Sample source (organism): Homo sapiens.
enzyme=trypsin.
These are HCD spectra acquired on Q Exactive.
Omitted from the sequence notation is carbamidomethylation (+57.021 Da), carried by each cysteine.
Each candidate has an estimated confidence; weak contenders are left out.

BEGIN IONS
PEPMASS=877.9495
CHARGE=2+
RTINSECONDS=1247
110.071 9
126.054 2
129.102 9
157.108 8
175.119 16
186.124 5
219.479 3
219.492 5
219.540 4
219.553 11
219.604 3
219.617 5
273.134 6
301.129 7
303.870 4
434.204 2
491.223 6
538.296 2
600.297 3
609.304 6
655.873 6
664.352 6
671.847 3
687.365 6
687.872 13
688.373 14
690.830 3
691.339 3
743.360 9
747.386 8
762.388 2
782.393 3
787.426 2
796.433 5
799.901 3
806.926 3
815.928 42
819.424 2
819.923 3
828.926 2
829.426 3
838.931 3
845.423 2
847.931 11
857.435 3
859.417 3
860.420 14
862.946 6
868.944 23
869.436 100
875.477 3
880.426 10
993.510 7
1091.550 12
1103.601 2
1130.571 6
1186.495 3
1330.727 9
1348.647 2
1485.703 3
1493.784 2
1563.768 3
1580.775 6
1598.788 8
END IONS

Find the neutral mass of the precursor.
1753.884 Da, from (m/z − 1.00728) × 2.

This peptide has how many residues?
Number of residues: 14.

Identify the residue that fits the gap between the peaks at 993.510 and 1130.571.
For a gap of 137.061, the match is histidine (H), with residue mass 137.059.

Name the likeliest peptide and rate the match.
RIHQESELHSYLSR
Assignment confidence: firm

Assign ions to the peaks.
175.119 [y1], 538.296 [y4], 762.388 [y6], 875.477 [y7], 1091.550 [y9], 1348.647 [y11], 1485.703 [y12], 743.360 [y12^2], 1598.788 [y13], 799.901 [y13^2], 664.352 [b5], 880.426 [b7], 993.510 [b8], 1130.571 [b9], 609.304 [b10^2], 690.830 [b11^2], 747.386 [b12^2], 1580.775 [b13], 157.108 [y1-18], 600.297 [b10-18^2], 1563.768 [b13-17], 868.944 [prec-18^2], 869.436 [prec-17^2], 110.071 [immonium H]

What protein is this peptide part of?
E3 ubiquitin-protein ligase CHIP (STUB1, Q9UNE7), residues 154 to 167.

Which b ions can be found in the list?
b5, b7, b8, b9, b10, b11, b12 and b13.

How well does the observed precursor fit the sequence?
Against the calculated m/z of 877.9503, the error is -0.9 ppm.

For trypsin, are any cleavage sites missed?
1 skipped, after R1.